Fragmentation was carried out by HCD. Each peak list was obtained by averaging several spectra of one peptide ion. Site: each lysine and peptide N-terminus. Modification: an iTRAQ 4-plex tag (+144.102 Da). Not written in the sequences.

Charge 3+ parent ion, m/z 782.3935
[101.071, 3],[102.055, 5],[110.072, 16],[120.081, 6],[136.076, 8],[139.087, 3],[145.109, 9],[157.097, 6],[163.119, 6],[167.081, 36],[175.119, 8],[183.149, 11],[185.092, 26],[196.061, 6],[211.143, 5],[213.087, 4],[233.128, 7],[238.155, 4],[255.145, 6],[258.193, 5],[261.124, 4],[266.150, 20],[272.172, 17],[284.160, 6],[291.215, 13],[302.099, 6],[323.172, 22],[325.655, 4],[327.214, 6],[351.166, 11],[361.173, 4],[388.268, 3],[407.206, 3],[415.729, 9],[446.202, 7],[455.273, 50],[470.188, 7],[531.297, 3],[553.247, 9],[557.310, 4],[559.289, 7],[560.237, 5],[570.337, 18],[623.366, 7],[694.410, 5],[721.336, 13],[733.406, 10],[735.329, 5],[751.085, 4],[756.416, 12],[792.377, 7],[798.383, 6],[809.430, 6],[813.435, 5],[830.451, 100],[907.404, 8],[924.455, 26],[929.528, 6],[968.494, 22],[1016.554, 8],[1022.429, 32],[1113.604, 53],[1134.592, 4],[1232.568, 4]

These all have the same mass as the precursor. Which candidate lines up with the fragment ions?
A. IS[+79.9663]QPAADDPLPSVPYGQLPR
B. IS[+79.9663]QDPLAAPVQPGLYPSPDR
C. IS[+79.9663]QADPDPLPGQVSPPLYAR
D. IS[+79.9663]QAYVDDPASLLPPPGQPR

A, that is, IS[+79.9663]QPAADDPLPSVPYGQLPR. The counts of b and y ions that match are 17 for A, 3 for B, 3 for C and 5 for D.

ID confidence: confident, 99%
Fragment ions:
immonium Q	101.071
immonium Y	136.076
tag ion	145.109
PS-CO internal	157.097
PS-H2O internal	167.081
y1	175.119
PL-CO internal	183.149
PS internal	185.092
PL internal	211.143
DP internal	213.087
PY-CO internal	233.128
y2-NH3	255.145
b1	258.193
PY internal	261.124
PSV-H2O internal	266.150
y2	272.172
PSV internal	284.160
ADD internal	302.099
b2-H3PO4	327.214
y7++	415.729
PYGQ internal	446.202
b3-H3PO4	455.273
PAADD internal	470.188
b3	553.247
y10++	557.310
PYGQL internal	559.289
y5	570.337
b5-H3PO4	623.366
b5	721.336
y6	733.406
b6	792.377
b7-H3PO4	809.430
y7	830.451
b7	907.404
b8-H3PO4	924.455
y8	929.528
y9	1016.554
b8	1022.429
y10	1113.604
b10-H3PO4	1134.592
b10	1232.568